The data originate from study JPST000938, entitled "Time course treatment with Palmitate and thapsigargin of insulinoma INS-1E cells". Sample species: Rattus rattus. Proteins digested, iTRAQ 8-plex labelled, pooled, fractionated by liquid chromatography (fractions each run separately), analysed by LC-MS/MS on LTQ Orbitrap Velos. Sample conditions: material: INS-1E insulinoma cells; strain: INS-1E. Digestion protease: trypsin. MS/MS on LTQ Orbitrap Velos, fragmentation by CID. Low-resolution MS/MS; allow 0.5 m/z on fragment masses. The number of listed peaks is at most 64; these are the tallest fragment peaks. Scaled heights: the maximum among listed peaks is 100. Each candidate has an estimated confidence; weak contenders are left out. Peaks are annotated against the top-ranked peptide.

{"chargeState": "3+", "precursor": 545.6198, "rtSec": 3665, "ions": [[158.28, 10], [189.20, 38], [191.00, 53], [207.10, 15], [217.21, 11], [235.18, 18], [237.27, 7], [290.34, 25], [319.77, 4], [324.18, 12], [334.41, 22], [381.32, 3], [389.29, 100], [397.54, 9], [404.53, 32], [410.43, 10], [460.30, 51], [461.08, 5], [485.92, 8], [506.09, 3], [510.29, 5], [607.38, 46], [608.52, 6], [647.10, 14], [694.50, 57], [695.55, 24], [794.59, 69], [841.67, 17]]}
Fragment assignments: y2 +DR (290.34), y3 +V (389.29), y4 +A (460.30), y5 +F (607.38), y6 +S (694.50), y7 +F (841.67), b1 +(itraq8)-V (404.53), b4 +QDF (794.59), y1-17 (158.28), y8-18^2 (485.92), b6-18^2 (506.09), y5 M+1 (608.52), y6 M+1 (695.55)
Proposed sequence: (itraq8)-VQDFFSFAVDR (0.99)
Calculated monoisotopic mass: 1633.8407 Da; Share of listed intensity explained: 66%; Bond coverage: 7 of 10; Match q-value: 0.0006; Protein: Dedicator of cytokinesis 11 (Dock11, A0A0G2JV16); Neutral mass: 1633.838 Da